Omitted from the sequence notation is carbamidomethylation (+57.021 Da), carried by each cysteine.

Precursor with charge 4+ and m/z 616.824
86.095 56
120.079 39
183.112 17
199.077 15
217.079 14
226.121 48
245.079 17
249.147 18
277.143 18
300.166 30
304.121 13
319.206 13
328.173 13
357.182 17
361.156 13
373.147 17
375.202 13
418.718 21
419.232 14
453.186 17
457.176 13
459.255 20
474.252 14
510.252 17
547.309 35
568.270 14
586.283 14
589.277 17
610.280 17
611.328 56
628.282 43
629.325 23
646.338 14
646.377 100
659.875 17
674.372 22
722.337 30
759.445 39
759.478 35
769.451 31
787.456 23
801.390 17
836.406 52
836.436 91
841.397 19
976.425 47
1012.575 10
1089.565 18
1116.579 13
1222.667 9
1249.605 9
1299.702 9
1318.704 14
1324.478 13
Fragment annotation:
m/z 510.252: y_4
m/z 836.406: y_7
m/z 418.718: y_7 2+
m/z 300.166: b_2
m/z 674.372: b_6
m/z 787.456: b_7
m/z 1012.575: b_9
m/z 1299.702: b_12
m/z 722.337: y_6-NH3
m/z 1249.605: y_11-NH3
m/z 769.451: b_7-H2O
m/z 375.202: int. GLGF
m/z 86.095: L/I immonium
m/z 120.079: F immonium
Potential peptides:
1. IWGLGFLPQVSTDLTPQTFSEK, good
Formula: C115H174N26O34 | Share of listed intensity explained: 27% | Cleavages seen: 7 of 21 | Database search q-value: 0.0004 | Source protein: DnaJ homolog subfamily C member 10 (DNAJC10, Q8IXB1) | Taxon: Homo sapiens | Residues whose order the peaks leave open: I1-W2, G3-F6, P8-Q9, V10-T12, D13-T15, P16-T18, F19-K22

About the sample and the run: Sample species: Homo sapiens. Experimental condition: material: induced pluripotent stem cells; strain: 32R1-P32. Digestion enzyme: trypsin. These spectra were measured on TripleTOF 5600.